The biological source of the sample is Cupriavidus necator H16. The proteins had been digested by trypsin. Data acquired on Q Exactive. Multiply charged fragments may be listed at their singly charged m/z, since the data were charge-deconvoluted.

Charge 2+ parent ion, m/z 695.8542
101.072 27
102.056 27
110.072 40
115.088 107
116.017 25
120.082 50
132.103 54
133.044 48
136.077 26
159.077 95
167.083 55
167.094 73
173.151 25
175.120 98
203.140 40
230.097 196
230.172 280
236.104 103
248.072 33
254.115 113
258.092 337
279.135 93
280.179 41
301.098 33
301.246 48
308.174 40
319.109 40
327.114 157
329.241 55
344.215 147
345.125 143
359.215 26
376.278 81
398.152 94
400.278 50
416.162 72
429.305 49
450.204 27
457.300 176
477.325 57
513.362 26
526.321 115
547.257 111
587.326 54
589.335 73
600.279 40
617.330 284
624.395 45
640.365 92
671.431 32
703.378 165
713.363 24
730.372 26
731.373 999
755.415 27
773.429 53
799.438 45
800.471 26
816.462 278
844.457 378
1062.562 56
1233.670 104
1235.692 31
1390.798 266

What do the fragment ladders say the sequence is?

In neutral form, the 2+ precursor at m/z 695.8542 has a mass of 1389.694 Da.

The y-ion series, read from the C-terminus, with a start of 19.018 (water plus a proton):
y1 132.103: +113.085 = L/I
y2 203.140: +71.037 = A
y4 450.204: +247.064 = a mass that would fit C(+57.02) + S
y5 547.257: +97.053 = P
MH+ exceeds the last y ion by 843.44, corresponding to unidentified residues

For the b series, read from the N-terminus and start from a proton (1.007):
b1 344.215: +343.208 = N with the terminal +229.16
b2 457.300: +113.085 = L/I
b3 617.330: +160.030 = C(+57.02)
b4 731.373: +114.043 = N
b5 844.457: +113.084 = L/I

The steps fix [TMT6plex]-NLC[Carbamidomethyl]NLP(247.064 Da)AL, where a mass stands for residues that they leave open. Read L as L or I.

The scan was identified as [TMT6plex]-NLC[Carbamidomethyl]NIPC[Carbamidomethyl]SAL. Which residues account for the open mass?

C[Carbamidomethyl]S weighs 247.063, for the gap of 247.064.
Its calculated mass is 1389.695 Da, and the precursor gives 1389.694.

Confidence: very strong, 99%
Peaks accounted for: 132.103 is y1, 133.044 is immonium C(cam), 203.140 is y2, 230.172 is intact tag, 301.098 is internal C[Carbamidomethyl]SA-H2O, 319.109 is internal C[Carbamidomethyl]SA, 327.114 is internal PC[Carbamidomethyl]S-H2O, 344.215 is b1, 345.125 is internal PC[Carbamidomethyl]S, 416.162 is internal PC[Carbamidomethyl]SA, 429.305 is a2, 450.204 is y4, 457.300 is b2, 547.257 is y5, 589.335 is a3, 617.330 is b3, 703.378 is a4, 713.363 is b4-H2O, 731.373 is b4, 816.462 is a5, 844.457 is b5